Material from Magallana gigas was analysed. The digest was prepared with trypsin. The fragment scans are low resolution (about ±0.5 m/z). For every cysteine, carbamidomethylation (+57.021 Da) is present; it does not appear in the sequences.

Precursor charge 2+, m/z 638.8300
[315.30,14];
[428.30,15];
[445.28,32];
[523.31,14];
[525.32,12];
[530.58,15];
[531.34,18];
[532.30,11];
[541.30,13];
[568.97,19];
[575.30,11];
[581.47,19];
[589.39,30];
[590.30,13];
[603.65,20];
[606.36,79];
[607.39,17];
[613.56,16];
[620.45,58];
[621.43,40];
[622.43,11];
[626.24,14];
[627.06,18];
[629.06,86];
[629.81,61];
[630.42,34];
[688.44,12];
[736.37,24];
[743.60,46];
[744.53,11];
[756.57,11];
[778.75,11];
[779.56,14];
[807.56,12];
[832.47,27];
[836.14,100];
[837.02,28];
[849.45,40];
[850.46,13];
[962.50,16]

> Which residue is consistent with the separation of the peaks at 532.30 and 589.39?
The interval measures 57.09 and matches glycine (G), residue mass 57.02.

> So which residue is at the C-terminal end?
Lysine (K)

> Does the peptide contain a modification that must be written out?
Yes, the peptide carries oxidation on M6.

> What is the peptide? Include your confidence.
SNIILM[+15.9949]GSPGSGK (very high)

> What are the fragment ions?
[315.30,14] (b3);
[428.30,15] (b4);
[445.28,32] (y5);
[523.31,14] (b5-H2O);
[525.32,12] (unknown);
[530.58,15] (unknown);
[531.34,18] (unknown);
[532.30,11] (y6);
[541.30,13] (b5);
[568.97,19] (unknown);
[575.30,11] (unknown);
[581.47,19] (unknown);
[589.39,30] (y7);
[590.30,13] (y7 isotope);
[603.65,20] (unknown);
[606.36,79] (unknown);
[607.39,17] (unknown);
[613.56,16] (unknown);
[620.45,58] (unknown);
[621.43,40] (unknown);
[622.43,11] (unknown);
[626.24,14] (unknown);
[627.06,18] (unknown);
[629.06,86] (unknown);
[629.81,61] (prec-H2O^2+);
[630.42,34] (unknown);
[688.44,12] (b6);
[736.37,24] (y8);
[743.60,46] (unknown);
[744.53,11] (unknown);
[756.57,11] (unknown);
[778.75,11] (unknown);
[779.56,14] (unknown);
[807.56,12] (unknown);
[832.47,27] (b8);
[836.14,100] (unknown);
[837.02,28] (unknown);
[849.45,40] (y9);
[850.46,13] (y9 isotope);
[962.50,16] (y10)